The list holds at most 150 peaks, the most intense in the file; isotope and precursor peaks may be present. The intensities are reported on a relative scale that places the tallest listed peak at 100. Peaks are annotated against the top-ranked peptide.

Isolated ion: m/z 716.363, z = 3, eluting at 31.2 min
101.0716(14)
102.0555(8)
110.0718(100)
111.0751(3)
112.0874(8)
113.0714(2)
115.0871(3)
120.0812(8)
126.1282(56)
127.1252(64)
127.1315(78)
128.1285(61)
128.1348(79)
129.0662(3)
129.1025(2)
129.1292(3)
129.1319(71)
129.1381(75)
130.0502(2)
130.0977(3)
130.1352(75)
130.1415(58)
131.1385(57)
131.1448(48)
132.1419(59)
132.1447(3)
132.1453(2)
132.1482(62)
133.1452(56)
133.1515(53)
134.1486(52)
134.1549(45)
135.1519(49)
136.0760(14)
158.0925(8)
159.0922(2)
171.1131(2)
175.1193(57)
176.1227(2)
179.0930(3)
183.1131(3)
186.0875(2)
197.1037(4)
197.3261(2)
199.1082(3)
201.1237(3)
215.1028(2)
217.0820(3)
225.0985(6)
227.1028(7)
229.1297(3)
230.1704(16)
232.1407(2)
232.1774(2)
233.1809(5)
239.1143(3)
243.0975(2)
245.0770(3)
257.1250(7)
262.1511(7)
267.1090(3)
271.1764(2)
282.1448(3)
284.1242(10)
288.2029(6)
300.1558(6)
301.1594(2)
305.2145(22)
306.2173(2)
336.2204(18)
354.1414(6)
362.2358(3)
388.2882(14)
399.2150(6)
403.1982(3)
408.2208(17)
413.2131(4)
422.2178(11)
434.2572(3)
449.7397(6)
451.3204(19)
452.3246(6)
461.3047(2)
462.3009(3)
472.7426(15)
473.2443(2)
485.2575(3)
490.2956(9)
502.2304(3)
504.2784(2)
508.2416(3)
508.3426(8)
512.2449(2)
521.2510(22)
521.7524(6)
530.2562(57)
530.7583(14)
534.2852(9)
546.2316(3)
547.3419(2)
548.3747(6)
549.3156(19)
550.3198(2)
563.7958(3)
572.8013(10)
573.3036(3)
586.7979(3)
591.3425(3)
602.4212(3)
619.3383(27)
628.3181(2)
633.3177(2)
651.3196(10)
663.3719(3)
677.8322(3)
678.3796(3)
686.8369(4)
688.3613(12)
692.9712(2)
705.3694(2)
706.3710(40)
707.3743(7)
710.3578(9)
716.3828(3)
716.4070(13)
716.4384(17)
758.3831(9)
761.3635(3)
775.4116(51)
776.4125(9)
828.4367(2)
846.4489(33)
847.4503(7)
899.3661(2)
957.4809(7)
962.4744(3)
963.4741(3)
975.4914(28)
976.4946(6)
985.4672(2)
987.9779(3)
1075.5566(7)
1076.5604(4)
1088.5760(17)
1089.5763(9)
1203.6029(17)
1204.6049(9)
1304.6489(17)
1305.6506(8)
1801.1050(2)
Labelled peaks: {"175.1193": "y1", "549.3156": "y5", "775.4116": "y7", "846.4489": "y8", "975.4914": "y9", "1088.5760": "y10", "1203.6029": "y11", "1304.6489": "y12", "362.2358": "b1", "490.2956": "b2", "619.3383": "b3", "706.3710": "b4", "422.2178": "b5^2+", "472.7426": "b6^2+", "530.2562": "b7^2+", "586.7979": "b8^2+", "651.3196": "b9^2+", "686.8369": "b10^2+", "158.0925": "y1-17", "758.3831": "y7-17", "828.4367": "y8-18", "957.4809": "y9-18", "688.3613": "b4-18", "413.2131": "b5-18^2+", "521.2510": "b7-18^2+", "677.8322": "b10-18^2+", "462.3009": "a2", "591.3425": "a3", "678.3796": "a4", "710.3578": "precursor-18^3+", "171.1131": "internal AV", "197.1037": "internal SH-28", "199.1082": "internal PE-28", "217.0820": "internal ES", "225.0985": "internal SH", "227.1028": "internal PE", "239.1143": "internal HT", "284.1242": "internal PEG", "354.1414": "internal ESH", "502.2304": "internal PEGFA", "101.0716": "immonium Q", "102.0555": "immonium E", "110.0718": "immonium H", "112.0874": "immonium R-17", "120.0812": "immonium F", "305.2145": "intact tag", "126.1282": "reporter ion", "127.1252": "reporter ion", "127.1315": "reporter ion", "128.1285": "reporter ion", "128.1348": "reporter ion", "129.1292": "reporter ion", "129.1319": "reporter ion", "129.1381": "reporter ion", "130.1352": "reporter ion", "130.1415": "reporter ion", "131.1385": "reporter ion", "131.1448": "reporter ion", "132.1419": "reporter ion", "132.1447": "reporter ion", "132.1453": "reporter ion", "132.1482": "reporter ion", "133.1452": "reporter ion", "133.1515": "reporter ion", "134.1486": "reporter ion", "134.1549": "reporter ion", "135.1519": "reporter ion", "111.0751": "immonium H isotope", "176.1227": "y1 isotope", "306.2173": "intact tag isotope", "473.2443": "b6^2+ isotope", "521.7524": "b7-18^2+ isotope", "530.7583": "b7^2+ isotope", "550.3198": "y5 isotope", "707.3743": "b4 isotope", "776.4125": "y7 isotope", "847.4503": "y8 isotope", "976.4946": "y9 isotope", "1089.5763": "y10 isotope", "1204.6049": "y11 isotope", "1305.6506": "y12 isotope"}
Possible peptides: {"(+304.21)-GQESHTDIEAPEGFAVR": "99%"}
Modifications: a TMTpro tag on the N-terminus
Monoisotopic mass: 2146.0616 Da
Intensity explained: 85%
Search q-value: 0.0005
Protein match: Complement C1r subcomponent-like protein (C1rl, Q3UZ09)
Position in protein: 67-83

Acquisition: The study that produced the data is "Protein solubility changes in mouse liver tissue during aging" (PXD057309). The sample originates from Mus musculus. Recorded for this sample: run type: fraction series; material: liver; fraction: 15. Digest: trypsin. The peptide ions were fragmented by HCD; the mass spectrometer was Orbitrap Exploris 480.